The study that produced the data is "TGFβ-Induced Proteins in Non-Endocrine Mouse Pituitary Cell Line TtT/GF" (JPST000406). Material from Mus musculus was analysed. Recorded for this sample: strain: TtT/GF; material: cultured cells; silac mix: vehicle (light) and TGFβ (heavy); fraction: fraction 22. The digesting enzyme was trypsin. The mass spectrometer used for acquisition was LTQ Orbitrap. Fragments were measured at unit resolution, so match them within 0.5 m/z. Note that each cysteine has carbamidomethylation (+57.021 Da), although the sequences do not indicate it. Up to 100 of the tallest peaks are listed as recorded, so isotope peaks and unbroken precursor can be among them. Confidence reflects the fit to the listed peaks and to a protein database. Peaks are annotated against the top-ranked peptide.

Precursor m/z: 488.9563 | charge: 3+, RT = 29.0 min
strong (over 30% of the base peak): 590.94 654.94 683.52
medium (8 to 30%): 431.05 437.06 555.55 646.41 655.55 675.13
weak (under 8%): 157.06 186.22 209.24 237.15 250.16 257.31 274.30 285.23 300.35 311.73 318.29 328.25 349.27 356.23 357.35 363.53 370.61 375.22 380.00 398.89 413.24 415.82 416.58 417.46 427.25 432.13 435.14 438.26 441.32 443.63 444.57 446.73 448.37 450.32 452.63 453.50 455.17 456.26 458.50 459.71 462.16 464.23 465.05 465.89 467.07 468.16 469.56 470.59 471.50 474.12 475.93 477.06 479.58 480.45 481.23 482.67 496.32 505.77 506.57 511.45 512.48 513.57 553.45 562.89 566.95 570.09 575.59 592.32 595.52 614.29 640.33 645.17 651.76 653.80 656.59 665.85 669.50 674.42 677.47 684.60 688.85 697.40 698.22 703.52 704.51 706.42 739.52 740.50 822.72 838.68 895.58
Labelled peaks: y4 at 441.32, y8++ at 398.89, y9++ +V at 448.37, y10++ +D at 505.77, y11++ +V at 555.55, y12++ +A at 590.94, y13++ +Q at 654.94, y14++ +G at 683.52, b2 +VG at 157.06, b3 +Q at 285.23, y13-H2O+++ at 431.05, y14-H2O++ at 674.42, y13+++ or b5-H2O at 437.06
Sequences that fit: {"VGQAVDVVGQAGK[Label:13C(6)]PK[Label:13C(6)]": "99%"}
Formula: C51[13C]12H109N19O20
Calculated monoisotopic mass: 1463.8499 Da
Error: -1.9 ppm
Bond coverage: 8 of 14
Source protein: 26S proteasome non-ATPase regulatory subunit 2 (Psmd2, Q8VDM4)
Position in protein: 846-860
Organism: Mus musculus
Neutral mass: 1463.847 Da
Residues the ladder does not order: V8-A11, G12-K15